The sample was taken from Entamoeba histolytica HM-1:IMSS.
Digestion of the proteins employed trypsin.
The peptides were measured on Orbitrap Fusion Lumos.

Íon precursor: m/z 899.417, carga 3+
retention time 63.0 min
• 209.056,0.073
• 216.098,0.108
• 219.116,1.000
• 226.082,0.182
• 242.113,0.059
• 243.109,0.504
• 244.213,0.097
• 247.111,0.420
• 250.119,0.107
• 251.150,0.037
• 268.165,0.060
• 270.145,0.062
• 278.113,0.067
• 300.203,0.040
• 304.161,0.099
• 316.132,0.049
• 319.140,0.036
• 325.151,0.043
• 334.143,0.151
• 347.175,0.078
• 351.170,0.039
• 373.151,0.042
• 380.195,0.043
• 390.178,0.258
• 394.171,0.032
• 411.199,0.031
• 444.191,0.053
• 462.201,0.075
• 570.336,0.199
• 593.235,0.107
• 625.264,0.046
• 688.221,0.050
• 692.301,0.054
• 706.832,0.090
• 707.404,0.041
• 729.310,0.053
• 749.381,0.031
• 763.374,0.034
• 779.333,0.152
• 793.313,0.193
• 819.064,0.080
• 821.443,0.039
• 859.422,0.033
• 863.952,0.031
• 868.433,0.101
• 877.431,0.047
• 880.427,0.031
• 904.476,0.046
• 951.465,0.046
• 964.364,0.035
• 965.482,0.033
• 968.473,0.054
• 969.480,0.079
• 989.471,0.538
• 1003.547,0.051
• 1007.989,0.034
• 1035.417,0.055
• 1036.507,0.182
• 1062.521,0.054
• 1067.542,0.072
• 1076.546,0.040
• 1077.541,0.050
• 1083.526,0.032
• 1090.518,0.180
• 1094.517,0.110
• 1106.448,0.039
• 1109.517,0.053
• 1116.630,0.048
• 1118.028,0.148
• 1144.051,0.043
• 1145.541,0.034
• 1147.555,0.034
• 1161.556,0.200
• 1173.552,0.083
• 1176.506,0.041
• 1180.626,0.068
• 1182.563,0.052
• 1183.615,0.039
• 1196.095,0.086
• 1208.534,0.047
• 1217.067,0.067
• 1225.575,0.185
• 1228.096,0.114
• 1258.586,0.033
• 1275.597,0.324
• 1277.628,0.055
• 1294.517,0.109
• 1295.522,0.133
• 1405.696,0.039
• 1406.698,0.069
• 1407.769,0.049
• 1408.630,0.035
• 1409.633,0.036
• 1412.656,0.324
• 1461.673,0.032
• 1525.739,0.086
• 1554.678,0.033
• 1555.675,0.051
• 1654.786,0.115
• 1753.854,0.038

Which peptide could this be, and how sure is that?
M(+15.99)VSQYGNFVEIHNATPISVC(+57.02)EER
Assignment confidence: 0.99

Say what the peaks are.
219.116: a2+
989.471: y8+
247.111: b2+
1412.656: y12+
1275.597: y11+
1161.556: y10+
1225.575: y21++
1090.518: y9+
779.333: y6+
334.143: b3+
1118.028: y19++
1654.786: y14+
216.098: int(SQ)
593.235: y4+
868.433: y15-H2O++
304.161: y2+
706.832: y12++
1525.739: y13+
1173.552: y20-NH3++
462.201: b4+
1217.067: y21-NH3++
270.145: b3-CH4SO+
692.301: y5+
1109.517: y19-NH3++
444.191: b4-H2O+
316.132: b3-H2O+
877.431: y15++
625.264: b5+
380.195: int(EIH)
1753.854: y15+
251.150: int(IH)
319.140: int(GNF)
763.374: y13++
1007.989: y17++
Apparently also in the isolation window: NQPAVGC(+57.02)EDFTAQVIVM(+15.99)NHPGQIR (3+, m/z 899.77): b2+ 243.109, b4+ 411.199, y5+ 570.336, y8+ 968.473, y9+ 1067.542, y10+ 1180.626